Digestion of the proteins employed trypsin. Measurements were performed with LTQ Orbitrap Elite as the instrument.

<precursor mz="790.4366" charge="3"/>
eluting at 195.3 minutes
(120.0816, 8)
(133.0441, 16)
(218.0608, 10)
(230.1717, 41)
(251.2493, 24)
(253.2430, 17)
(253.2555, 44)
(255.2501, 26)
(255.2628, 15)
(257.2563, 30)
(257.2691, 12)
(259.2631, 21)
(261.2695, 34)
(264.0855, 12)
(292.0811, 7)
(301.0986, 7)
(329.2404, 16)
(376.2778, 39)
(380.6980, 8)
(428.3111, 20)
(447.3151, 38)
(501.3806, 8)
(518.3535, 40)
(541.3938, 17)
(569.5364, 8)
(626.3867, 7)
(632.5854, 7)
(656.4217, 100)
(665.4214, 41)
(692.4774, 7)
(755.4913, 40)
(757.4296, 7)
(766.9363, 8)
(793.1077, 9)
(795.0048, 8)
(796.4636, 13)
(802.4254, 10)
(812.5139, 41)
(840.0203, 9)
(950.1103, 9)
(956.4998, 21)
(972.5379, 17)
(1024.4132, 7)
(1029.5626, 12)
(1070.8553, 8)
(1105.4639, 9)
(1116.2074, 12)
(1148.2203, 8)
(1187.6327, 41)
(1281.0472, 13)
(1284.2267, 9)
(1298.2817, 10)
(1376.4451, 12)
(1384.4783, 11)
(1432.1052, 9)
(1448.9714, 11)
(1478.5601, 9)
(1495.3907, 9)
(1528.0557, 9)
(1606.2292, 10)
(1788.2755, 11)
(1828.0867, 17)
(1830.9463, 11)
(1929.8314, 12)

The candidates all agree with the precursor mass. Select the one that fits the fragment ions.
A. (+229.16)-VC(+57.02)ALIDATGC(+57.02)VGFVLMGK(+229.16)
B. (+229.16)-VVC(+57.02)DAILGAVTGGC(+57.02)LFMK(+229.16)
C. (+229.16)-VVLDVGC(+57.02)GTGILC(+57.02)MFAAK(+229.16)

Option C.

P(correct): 99%
Peak identities:
120.0816 → immonium F
133.0441 → immonium C(cam)
218.0608 → int(GC(+57.02))
230.1717 → whole tag
264.0855 → int(C(+57.02)M-CO)
292.0811 → int(C(+57.02)M)
329.2404 → b1
376.2778 → y1
428.3111 → b2
447.3151 → y2
518.3535 → y3
541.3938 → b3
656.4217 → b4
665.4214 → y4
755.4913 → b5
796.4636 → y5
812.5139 → b6
956.4998 → y6
972.5379 → b7
1029.5626 → b8
1187.6327 → b10